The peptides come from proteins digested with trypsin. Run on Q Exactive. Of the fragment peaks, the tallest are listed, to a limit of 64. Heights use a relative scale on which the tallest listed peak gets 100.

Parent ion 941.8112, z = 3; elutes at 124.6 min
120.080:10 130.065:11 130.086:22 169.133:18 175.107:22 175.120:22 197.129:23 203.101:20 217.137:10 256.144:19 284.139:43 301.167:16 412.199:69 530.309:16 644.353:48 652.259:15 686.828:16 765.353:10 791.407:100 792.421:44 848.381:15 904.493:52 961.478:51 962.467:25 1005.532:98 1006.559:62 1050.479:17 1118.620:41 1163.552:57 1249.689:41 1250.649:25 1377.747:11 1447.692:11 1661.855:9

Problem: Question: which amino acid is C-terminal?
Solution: R, that is, arginine.

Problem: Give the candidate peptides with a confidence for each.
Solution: TTPVIDGHNDLPWQMLTLFNNQLR, probability 99%

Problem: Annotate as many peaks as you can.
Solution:
- imm. F, 120.080
- internal PV-CO, 169.133
- a2, 175.107
- y1, 175.120
- internal PV, 197.129
- b2, 203.101
- internal PW-CO, 256.144
- internal PW, 284.139
- y4, 530.309
- y5, 644.353
- y6, 791.407
- y7, 904.493
- y8, 1005.532
- b10, 1050.479
- y9, 1118.620
- b11, 1163.552
- y10, 1249.689
- y11, 1377.747

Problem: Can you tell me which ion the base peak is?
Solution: The signal at m/z 791.407 corresponds to y6, namely the last 6 residues (FNNQLR), charge 1+.

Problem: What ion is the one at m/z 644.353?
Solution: The signal at m/z 644.353 is annotated y5: the last 5 residues (NNQLR), charge 1+.

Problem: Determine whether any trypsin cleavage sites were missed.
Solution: No.

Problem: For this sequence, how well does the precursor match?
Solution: A theoretical m/z of 941.8131 puts the error at -2.0 ppm.